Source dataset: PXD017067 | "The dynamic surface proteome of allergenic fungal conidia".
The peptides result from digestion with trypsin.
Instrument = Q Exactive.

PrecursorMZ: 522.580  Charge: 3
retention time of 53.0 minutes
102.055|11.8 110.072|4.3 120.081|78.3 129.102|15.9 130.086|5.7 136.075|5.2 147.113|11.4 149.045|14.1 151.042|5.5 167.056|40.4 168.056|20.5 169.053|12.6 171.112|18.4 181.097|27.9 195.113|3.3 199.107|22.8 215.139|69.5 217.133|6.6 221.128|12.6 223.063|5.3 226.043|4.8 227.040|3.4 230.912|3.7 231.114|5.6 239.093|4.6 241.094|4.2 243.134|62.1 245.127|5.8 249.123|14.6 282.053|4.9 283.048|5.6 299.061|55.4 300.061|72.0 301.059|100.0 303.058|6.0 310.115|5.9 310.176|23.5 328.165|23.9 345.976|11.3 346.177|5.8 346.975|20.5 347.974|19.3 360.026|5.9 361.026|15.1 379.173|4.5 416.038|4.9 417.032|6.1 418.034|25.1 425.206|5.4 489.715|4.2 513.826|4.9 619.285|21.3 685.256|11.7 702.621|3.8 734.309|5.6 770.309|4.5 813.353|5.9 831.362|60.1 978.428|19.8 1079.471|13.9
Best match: LEFPTFPDGHDYK
P(correct): 99%
Chemical formula: C74H100N16O22
Share of listed intensity explained: 44%
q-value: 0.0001
Source protein: Ribonuclease mitogillin (mitF, P67875)
Neutral mass: 1564.718 Da
Specificity: one end was not made by the enzyme
Residues the ladder does not order: L1-E2, F3-P4, G9-H10
Peak assignments: 120.081 = imm(F), 215.139 = a2, 243.134 = b2, 831.362 = y7, 328.165 = internal FPT-H2O, 310.176 = y2, 619.285 = y5, 978.428 = y8, 129.102 = y1-H2O, 1079.471 = y9, 102.055 = imm(E), 685.256 = internal PDGHDY, 147.113 = y1, 310.115 = internal DGH, 813.353 = y7-H2O, 346.177 = internal FPT, 130.086 = y1-NH3, 734.309 = y6, 425.206 = y3, 136.075 = imm(Y), 110.072 = imm(H), 489.715 = y8²⁺